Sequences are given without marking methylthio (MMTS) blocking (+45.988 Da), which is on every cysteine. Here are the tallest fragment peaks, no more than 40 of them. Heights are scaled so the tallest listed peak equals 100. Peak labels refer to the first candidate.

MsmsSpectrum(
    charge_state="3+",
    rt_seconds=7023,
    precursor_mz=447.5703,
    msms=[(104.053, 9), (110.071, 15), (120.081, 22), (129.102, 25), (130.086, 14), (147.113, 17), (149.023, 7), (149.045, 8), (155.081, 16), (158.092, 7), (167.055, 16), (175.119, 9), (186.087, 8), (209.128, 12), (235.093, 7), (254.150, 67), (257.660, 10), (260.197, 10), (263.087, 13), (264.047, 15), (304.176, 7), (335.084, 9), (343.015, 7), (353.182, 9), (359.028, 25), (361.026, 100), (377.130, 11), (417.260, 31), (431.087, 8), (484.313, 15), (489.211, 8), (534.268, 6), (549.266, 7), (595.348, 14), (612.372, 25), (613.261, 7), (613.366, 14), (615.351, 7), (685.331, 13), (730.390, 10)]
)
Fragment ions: 104.05 [immonium M], 120.08 [immonium F], 129.10 [y1-H2O], 130.09 [y1-NH3], 147.11 [y1], 484.31 [b4], 549.27 [y5-CH4SO], 613.26 [y5], 615.35 [b5]
Top hit: KLEIMLGDFM(ox)K
Conf.: strong
Molecular formula: C60H101N13O17S2
Calculated monoisotopic mass: 1339.6880 Da
Precursor error: +0.8 ppm
Share of listed intensity explained: 19%
Bond coverage: 4 of 10
Protein: Dimethyladenosine transferase (DIM1, P41819)
Precursor neutral mass: 1339.689 Da
Residues whose order the peaks leave open: K1-I4, G7-M10

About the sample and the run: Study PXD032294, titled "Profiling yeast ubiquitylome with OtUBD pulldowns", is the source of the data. The specimen is from Saccharomyces cerevisiae. Sample details: material: whole cell lysate, affinity pulldown eluate; medium: YPD; time: mid-exponential phase. The digesting enzyme was trypsin. Data were collected on Q Exactive.